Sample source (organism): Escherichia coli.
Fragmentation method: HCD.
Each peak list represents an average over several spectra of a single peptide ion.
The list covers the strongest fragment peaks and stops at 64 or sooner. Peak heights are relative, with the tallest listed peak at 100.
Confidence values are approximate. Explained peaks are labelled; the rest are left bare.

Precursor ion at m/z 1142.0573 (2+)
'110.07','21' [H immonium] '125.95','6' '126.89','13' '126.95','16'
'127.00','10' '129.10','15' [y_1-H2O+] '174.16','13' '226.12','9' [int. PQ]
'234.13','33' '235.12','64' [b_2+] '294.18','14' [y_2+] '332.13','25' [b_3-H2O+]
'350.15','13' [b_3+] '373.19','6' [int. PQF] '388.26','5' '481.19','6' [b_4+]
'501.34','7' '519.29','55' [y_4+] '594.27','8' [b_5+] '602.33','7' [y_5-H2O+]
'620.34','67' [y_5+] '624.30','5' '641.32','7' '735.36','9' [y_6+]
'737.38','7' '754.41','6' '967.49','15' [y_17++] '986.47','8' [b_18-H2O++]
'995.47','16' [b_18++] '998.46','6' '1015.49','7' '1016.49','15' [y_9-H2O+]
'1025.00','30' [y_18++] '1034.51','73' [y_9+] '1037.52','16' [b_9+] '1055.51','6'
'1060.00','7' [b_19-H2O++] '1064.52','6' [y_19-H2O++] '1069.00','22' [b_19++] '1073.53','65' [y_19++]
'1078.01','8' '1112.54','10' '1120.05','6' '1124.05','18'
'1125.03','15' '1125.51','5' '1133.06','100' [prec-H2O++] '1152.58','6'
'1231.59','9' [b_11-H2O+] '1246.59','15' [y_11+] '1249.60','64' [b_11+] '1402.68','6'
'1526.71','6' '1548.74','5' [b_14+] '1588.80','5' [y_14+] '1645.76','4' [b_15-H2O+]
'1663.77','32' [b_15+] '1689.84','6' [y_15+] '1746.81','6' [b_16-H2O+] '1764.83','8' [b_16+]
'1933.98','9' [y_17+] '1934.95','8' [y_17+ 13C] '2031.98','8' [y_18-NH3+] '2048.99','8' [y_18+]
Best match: HPDMLTSVRPN[+0.9840]GLEDTPQFK
Certainty: near certain, 99%
Alternative assignments: none
Modifications: deamidation on N11
Calculated monoisotopic mass: 2282.1001 Da
Share of listed intensity explained: 80%
Backbone bonds with an ion: 13 of 19
Source protein: Multidrug efflux pump subunit AcrB (acrB, P31224)
Position in protein: 709-728